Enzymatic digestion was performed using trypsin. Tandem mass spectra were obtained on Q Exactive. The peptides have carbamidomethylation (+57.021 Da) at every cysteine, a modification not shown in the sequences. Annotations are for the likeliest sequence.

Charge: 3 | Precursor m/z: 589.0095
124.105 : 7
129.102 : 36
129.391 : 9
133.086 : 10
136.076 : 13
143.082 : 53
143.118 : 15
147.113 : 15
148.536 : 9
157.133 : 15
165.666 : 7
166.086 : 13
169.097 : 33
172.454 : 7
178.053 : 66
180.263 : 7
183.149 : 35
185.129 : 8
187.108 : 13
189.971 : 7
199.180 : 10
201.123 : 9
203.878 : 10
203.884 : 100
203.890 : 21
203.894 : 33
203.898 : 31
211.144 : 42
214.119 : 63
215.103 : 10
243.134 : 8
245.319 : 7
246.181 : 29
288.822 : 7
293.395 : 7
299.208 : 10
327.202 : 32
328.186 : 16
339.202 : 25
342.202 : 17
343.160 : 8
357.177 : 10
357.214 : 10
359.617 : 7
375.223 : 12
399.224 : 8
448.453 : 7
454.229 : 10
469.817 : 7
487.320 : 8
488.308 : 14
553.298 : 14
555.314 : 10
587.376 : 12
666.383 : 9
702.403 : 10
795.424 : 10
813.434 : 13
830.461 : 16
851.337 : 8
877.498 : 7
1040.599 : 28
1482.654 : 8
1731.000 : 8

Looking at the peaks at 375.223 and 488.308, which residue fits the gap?
The gap comes to 113.085. The residue that fits is leucine or isoleucine (L/I), residue mass 113.084.

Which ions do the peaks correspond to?
y1: 147.113
y2: 246.181
y3: 375.223
y4: 488.308
y5: 587.376
y6: 702.403
y7: 830.461
y9: 1040.599
b2: 143.082
b3: 214.119
b4: 327.202
b6: 555.314
y1-H2O: 129.102
y3-H2O: 357.214
y7-NH3: 813.434
a4: 299.208
int. LDV: 328.186
int. PLQ: 339.202
int. LLD: 342.202
int. QDV: 343.160
int. LQD: 357.177
int. LDVA: 399.224
int. PLQD: 454.229
int. PLQDV: 553.298
int. PLQDVI: 666.383

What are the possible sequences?
AAALLDVAPLQDVIEVK
Match confidence: almost certain, 99%

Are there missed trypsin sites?
No site was missed.